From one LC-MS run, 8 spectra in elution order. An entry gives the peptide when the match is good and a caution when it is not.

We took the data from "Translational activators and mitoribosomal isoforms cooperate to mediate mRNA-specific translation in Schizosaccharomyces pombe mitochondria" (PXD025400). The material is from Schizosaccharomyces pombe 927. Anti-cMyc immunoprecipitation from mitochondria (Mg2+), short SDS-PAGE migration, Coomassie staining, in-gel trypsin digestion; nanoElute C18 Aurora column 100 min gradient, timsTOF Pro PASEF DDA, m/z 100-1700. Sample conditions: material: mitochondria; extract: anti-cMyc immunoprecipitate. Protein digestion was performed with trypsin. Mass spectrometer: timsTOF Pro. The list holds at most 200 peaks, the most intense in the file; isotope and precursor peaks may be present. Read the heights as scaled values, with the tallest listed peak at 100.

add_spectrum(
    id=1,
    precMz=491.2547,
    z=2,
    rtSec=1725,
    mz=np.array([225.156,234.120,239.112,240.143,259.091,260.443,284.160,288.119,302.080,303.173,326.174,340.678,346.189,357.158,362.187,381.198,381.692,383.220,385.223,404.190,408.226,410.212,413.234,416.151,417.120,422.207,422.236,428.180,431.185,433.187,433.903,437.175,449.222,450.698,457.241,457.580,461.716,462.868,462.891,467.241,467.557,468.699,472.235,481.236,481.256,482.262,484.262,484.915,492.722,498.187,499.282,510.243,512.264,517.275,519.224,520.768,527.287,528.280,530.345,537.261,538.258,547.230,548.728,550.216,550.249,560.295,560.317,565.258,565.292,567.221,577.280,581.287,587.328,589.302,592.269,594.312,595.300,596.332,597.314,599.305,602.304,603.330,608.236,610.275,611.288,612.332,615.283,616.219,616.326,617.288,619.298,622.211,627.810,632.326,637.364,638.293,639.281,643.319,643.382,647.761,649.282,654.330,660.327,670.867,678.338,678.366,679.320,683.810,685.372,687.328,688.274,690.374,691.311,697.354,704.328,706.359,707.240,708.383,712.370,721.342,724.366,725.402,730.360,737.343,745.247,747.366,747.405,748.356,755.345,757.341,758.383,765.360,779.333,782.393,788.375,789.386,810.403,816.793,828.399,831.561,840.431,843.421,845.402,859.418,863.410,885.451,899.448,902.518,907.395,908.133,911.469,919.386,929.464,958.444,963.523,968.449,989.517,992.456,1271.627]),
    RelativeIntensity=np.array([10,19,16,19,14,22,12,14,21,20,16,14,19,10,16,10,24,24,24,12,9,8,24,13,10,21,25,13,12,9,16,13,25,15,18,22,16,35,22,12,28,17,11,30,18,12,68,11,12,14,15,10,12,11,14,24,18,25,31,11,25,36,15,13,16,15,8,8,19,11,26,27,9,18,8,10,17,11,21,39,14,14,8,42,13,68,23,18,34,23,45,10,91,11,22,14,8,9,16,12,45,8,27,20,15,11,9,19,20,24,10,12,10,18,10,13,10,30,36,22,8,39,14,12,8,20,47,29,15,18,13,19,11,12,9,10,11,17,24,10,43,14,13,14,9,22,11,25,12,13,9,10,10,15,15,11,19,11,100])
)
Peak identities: 747.41 is y6; 437.18 is b4; 550.25 is b5; 678.34 is b6; 404.19 is b7++; 730.36 is y6-NH3; 660.33 is b6-H2O; 789.39 is b7-H2O
Candidate sequences:
  YADSLKER - 30%

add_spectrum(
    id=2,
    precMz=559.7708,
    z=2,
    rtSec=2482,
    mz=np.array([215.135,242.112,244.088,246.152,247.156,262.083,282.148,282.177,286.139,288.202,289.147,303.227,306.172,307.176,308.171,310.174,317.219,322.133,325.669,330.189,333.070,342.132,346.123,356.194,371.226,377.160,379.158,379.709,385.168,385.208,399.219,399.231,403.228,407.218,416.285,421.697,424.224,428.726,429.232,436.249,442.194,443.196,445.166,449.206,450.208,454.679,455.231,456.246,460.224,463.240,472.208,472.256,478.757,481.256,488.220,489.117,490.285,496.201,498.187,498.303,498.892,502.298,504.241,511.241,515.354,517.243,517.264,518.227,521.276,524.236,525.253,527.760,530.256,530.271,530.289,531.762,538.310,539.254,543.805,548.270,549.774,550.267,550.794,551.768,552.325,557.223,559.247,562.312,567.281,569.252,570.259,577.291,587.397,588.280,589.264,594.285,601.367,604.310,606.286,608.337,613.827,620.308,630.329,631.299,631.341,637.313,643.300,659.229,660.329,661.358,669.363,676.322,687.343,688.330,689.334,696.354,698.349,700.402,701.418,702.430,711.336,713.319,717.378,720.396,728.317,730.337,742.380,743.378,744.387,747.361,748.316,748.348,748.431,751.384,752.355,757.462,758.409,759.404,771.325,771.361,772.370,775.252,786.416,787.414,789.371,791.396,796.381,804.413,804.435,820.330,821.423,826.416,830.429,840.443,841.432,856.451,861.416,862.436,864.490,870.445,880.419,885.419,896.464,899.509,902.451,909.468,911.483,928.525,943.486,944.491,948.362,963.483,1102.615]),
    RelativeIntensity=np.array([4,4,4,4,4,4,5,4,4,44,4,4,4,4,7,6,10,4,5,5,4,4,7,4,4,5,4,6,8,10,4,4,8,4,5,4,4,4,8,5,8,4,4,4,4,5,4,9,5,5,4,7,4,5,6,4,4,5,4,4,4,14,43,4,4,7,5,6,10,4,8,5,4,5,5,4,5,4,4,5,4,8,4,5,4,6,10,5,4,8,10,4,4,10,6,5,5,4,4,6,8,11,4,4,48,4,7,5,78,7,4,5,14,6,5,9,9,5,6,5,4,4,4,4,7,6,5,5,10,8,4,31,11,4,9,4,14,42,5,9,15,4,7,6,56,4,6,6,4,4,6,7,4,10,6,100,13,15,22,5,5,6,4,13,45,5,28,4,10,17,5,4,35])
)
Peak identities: 246.15 is y2; 504.24 is y4; 660.33 is y6; 789.37 is y7; 902.45 is y8; 643.30 is y6-NH3; 771.36 is y7-H2O; 885.42 is y8-NH3; 286.14 is int(EGV)
Candidate sequences:
  SELEGVEEAR - 80%

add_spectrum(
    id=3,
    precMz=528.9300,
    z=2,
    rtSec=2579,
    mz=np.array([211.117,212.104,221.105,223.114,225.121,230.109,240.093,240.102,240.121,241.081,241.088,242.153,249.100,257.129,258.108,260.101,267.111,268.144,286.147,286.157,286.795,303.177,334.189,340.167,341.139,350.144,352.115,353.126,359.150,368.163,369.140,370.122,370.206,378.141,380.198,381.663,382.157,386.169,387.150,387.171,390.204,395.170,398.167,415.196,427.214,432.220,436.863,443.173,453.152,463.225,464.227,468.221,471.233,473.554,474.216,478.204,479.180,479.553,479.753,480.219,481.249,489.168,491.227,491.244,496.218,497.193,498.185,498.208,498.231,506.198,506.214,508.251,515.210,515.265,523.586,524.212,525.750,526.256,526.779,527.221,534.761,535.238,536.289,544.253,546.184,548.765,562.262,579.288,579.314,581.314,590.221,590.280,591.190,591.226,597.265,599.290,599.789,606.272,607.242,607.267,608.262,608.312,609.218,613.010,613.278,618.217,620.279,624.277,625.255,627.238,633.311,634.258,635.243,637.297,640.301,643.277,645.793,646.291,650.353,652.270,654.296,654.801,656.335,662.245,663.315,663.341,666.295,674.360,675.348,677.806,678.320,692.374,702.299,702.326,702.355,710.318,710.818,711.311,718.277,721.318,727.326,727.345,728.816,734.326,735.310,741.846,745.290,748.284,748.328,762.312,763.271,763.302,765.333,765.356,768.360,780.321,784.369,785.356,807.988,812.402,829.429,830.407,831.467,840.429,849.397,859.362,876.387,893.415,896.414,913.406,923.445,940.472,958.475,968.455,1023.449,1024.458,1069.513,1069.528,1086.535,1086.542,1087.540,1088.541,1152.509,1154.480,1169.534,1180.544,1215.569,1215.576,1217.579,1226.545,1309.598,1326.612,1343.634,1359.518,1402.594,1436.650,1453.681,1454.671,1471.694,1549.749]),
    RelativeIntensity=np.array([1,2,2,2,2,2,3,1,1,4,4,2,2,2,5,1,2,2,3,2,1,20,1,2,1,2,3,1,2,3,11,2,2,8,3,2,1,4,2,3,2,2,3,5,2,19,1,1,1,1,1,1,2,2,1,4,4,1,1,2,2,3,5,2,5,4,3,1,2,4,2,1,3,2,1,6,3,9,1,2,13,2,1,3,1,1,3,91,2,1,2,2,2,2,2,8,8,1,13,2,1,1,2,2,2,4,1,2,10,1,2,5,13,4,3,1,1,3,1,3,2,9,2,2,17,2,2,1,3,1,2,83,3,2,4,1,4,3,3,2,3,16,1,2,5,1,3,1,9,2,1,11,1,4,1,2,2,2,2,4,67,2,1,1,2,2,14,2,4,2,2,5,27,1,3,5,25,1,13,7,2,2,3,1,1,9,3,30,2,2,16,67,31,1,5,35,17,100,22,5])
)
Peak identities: none made
Candidate sequences: none found

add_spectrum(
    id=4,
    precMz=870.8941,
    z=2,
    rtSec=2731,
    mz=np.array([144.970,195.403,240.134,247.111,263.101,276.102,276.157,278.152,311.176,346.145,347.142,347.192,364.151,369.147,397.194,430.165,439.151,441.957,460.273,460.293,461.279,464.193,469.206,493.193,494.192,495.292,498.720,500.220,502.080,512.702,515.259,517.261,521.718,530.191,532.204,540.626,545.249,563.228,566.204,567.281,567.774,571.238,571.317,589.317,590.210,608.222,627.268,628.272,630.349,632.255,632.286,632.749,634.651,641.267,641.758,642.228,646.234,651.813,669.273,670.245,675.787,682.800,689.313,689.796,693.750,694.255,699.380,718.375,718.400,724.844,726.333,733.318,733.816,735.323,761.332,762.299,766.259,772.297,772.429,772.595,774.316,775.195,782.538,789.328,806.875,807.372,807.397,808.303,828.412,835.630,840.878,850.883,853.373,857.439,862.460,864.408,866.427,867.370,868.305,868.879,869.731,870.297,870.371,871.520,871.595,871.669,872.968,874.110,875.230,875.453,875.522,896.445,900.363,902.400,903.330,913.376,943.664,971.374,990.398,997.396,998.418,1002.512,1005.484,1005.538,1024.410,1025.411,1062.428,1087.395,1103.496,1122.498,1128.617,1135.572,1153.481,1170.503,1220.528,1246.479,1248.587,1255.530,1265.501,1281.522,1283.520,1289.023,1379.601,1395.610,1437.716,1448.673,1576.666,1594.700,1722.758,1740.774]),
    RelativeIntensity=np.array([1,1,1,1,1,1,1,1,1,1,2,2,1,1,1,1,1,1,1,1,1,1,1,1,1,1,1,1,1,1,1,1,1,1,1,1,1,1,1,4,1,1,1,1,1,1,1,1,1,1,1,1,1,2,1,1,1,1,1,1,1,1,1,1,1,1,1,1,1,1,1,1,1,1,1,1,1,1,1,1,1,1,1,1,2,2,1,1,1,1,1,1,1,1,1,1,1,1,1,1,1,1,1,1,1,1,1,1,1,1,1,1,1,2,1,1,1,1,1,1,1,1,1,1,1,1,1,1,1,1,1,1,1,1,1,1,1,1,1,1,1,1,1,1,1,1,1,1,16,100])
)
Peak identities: 276.16 is y2; 347.19 is y3; 460.27 is y4; 589.32 is y5; 1002.51 is y8; 567.28 is y9++; 1248.59 is y10; 689.31 is y11++; 1448.67 is y12; 724.84 is y12++; 364.15 is b3; 493.19 is b4; 608.22 is b5; 1024.41 is b8; 512.70 is b8++; 1281.52 is b10; 641.27 is b10++; 733.32 is b12++; 1594.70 is b13; 571.32 is y5-H2O; 699.38 is y6-H2O; 828.41 is y7-H2O; 346.15 is b3-H2O; 590.21 is b5-H2O; 632.26 is b10-H2O++; 632.75 is b10-NH3++; 1576.67 is b13-H2O; 789.33 is b13-NH3++; 1740.77 is precursor; 733.82 is b12++ M+1; 1025.41 is b8 M+1
Candidate sequences:
  EYAEDMREQELAEK - 90%
PTMs: none; Formula: C72H113N19O29S; Calculated monoisotopic mass: 1739.7672 Da; Stretches of unproven order: E1-Y2, R7-E8

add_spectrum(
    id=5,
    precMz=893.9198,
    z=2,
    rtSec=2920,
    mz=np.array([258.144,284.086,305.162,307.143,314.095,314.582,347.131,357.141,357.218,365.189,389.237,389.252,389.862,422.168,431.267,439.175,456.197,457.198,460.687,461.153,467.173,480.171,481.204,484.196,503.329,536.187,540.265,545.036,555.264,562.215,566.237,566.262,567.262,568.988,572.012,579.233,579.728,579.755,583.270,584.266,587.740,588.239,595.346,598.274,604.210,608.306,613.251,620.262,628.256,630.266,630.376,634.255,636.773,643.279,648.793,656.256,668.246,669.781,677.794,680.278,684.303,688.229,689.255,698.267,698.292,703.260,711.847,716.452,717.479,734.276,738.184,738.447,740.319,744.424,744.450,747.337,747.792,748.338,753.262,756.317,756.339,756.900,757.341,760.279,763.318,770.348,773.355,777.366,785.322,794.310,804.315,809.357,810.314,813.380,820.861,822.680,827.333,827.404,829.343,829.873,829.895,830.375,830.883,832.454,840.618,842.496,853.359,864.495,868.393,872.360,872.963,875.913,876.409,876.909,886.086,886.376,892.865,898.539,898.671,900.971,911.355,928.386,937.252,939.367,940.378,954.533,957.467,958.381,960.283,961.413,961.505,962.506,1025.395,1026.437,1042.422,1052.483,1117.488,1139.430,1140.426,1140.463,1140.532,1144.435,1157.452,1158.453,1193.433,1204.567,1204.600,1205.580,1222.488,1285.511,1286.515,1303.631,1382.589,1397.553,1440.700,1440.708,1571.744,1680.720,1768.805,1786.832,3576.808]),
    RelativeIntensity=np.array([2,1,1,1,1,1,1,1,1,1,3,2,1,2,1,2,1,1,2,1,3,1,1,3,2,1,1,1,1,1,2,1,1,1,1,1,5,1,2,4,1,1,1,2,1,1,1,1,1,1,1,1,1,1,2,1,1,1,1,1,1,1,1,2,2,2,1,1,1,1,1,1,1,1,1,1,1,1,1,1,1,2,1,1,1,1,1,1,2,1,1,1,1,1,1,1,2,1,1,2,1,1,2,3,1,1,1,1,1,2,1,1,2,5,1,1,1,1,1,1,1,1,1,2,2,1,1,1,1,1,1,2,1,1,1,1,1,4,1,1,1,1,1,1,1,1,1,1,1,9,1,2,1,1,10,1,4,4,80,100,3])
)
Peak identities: 389.24 is y3; 630.38 is y5; 744.42 is y6; 1204.57 is y10; 1303.63 is y11; 1440.70 is y12; 1571.74 is y13; 829.90 is y14++; 484.20 is b4; 583.27 is b5; 698.29 is b6; 827.33 is b7; 1157.45 is b10; 579.23 is b10++; 1285.51 is b11; 756.34 is b13++; 820.86 is b14++; 258.14 is y2-H2O; 711.85 is y12-H2O++; 777.37 is y13-H2O++; 467.17 is b4-NH3; 566.24 is b5-NH3; 680.28 is b6-H2O; 810.31 is b7-NH3; 939.37 is b8-NH3; 1025.40 is b9-H2O; 1139.43 is b10-H2O; 634.26 is b11-H2O++; 747.34 is b13-H2O++; 1786.83 is precursor; 940.38 is b8-NH3 M+1; 1140.43 is b10-H2O M+1; 1158.45 is b10 M+1; 1205.58 is y10 M+1; 1286.52 is b11 M+1
Candidate sequences:
  QSMHVDEESNQILEK - 99%
PTMs: none; Formula: C73H119N21O29S; Calculated monoisotopic mass: 1785.8203 Da; Stretches of unproven order: E8-S9

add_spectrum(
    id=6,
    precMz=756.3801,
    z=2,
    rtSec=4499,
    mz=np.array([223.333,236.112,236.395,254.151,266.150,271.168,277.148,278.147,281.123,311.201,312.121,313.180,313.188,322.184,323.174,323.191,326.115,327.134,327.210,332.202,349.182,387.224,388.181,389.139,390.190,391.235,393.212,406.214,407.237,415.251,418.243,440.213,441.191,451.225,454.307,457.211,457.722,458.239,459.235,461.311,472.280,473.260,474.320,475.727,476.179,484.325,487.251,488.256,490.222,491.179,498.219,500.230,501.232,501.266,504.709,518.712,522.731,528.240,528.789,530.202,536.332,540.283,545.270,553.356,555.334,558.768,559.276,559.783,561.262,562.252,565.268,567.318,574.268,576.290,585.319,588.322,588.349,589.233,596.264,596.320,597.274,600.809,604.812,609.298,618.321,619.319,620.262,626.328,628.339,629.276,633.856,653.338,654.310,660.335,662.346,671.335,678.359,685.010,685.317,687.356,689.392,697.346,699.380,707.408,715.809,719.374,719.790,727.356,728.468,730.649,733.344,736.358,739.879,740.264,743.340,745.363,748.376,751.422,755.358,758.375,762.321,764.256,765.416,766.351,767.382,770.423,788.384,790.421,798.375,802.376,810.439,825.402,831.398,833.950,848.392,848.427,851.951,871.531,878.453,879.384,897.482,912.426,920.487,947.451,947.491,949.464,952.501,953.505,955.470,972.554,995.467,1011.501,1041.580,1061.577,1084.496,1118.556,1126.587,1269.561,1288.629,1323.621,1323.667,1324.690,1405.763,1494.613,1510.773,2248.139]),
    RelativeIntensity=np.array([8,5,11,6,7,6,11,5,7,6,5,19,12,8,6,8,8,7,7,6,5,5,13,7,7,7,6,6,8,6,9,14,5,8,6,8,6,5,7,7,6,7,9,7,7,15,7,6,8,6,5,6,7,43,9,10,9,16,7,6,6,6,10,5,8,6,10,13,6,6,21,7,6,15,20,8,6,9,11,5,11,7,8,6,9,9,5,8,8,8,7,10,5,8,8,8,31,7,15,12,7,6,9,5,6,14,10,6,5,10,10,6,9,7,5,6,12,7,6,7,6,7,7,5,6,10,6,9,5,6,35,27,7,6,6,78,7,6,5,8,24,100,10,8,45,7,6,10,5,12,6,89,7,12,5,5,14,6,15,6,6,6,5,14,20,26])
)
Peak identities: 322.18 is y2; 451.23 is y3; 565.27 is y4; 678.36 is y5; 825.40 is y6; 912.43 is y7; 1011.50 is y8; 1323.67 is y11; 662.35 is y11++; 388.18 is b4; 501.27 is b5; 687.36 is b7; 947.49 is b9; 660.34 is y5-H2O; 848.43 is y7-CH4SO; 653.34 is y11-H2O++; 313.19 is int(AQL)
Candidate sequences:
  STAQLVSM[+15.9949]LNEFR - 99%
PTMs: oxidation on M8; Formula: C64H106N18O22S; Calculated monoisotopic mass: 1510.7450 Da; Stretches of unproven order: S1-T2, A3-Q4, F12-R13

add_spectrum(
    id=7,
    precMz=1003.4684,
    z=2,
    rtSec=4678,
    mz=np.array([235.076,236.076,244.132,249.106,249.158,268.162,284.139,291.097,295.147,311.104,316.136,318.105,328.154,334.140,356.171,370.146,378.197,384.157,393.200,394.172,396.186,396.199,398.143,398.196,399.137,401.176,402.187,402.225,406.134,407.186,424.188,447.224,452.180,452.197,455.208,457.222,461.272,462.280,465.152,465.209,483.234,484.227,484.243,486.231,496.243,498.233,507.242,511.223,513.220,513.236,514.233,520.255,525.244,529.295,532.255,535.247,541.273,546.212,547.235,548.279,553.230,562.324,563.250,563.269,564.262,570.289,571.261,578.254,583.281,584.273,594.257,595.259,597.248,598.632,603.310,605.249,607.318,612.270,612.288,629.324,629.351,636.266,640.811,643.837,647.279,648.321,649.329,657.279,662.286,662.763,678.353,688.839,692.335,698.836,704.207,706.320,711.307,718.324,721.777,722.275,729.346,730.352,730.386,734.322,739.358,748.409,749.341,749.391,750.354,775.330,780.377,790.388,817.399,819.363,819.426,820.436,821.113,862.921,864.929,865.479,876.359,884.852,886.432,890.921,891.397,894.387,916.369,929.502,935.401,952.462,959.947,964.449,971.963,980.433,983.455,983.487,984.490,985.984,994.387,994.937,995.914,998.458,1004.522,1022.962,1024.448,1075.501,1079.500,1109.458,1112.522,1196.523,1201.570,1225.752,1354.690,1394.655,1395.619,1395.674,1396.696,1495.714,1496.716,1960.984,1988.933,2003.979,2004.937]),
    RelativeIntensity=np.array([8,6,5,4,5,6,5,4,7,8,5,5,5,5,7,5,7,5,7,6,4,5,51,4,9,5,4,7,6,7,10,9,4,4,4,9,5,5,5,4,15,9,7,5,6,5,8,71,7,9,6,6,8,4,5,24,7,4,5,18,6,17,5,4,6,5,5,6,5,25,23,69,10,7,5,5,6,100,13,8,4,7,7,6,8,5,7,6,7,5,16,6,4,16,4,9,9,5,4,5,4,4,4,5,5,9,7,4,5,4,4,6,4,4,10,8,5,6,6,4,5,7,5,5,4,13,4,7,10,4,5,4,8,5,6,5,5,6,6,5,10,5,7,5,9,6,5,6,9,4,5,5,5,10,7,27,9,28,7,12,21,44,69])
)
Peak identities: 461.27 is y4; 562.32 is y5; 819.43 is y8; 1394.66 is y12; 1495.71 is y13; 886.43 is y15++; 959.95 is y16++; 235.08 is b2; 398.14 is b3; 511.22 is b4; 612.27 is b5; 1024.45 is b8; 730.39 is y7-H2O; 483.23 is y9-NH3++; 688.84 is y12-H2O++; 739.36 is y13-H2O++; 334.14 is b3-CH4SO; 447.22 is b4-CH4SO; 594.26 is b5-H2O; 370.15 is a3; 584.27 is a5; 424.19 is int(M[+15.9949]YI); 514.23 is int(TPWE); 718.32 is int(PWEYAA); 820.44 is y8 M+1; 1496.72 is y13 M+1
Candidate sequences:
  SM[+15.9949]YITPWEYAADTSVQK - 90%
PTMs: oxidation on M2; Formula: C90H132N20O30S; Calculated monoisotopic mass: 2004.9139 Da; Stretches of unproven order: P6-E8, A10-D12, S14-K17

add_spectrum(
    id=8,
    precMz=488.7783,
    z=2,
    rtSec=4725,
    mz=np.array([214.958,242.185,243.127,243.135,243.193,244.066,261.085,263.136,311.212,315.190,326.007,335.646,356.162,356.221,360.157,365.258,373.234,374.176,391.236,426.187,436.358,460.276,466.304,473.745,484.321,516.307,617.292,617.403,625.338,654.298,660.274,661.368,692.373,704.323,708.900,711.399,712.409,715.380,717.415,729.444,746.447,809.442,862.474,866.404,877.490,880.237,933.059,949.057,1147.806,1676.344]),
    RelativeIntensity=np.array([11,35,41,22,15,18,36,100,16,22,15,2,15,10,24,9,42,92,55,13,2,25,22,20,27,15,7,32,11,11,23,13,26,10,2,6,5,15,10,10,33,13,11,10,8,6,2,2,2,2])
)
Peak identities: 263.14 is y2; 391.24 is y3; 617.40 is y5; 746.45 is y6; 877.49 is y7; 360.16 is b3; 356.16 is int(MEI-H2O); 356.22 is int(EIL); 374.18 is int(MEI)
Candidate sequences:
  VMEILKPF - 99%
PTMs: none; Formula: C47H77N9O11S; Calculated monoisotopic mass: 975.5463 Da; Stretches of unproven order: P7-F8